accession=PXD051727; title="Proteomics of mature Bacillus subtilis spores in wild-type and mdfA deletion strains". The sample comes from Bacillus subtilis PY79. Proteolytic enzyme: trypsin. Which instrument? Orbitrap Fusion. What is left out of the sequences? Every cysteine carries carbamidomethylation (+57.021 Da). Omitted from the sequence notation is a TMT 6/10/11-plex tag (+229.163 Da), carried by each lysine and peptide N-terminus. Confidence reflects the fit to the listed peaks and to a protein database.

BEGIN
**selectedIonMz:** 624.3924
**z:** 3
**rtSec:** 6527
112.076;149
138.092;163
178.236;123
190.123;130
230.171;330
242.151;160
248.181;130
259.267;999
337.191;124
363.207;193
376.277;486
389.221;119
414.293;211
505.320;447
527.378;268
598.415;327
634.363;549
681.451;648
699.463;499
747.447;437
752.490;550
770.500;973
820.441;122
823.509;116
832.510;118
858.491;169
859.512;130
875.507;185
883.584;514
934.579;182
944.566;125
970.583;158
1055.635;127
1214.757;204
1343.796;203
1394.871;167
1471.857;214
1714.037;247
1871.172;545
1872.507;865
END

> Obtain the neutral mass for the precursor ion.
M = (m/z − 1.00728) × 3 = 1870.155 Da.

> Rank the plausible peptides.
ALIATAILQLEEK [firm, 99%]

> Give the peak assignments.
230.171 -> tag ion, 242.151 -> LQ internal, 376.277 -> y1, 414.293 -> b2, 505.320 -> y2, 527.378 -> b3, 598.415 -> b4, 634.363 -> y3, 681.451 -> b5-H2O, 699.463 -> b5, 747.447 -> y4, 752.490 -> b6-H2O, 770.500 -> b6, 875.507 -> y5, 883.584 -> b7, 970.583 -> y6-H2O, 1871.172 -> p

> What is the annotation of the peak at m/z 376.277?
The ion y1 gives the peak at m/z 376.277; it corresponds to the last residue (K), charge 1+.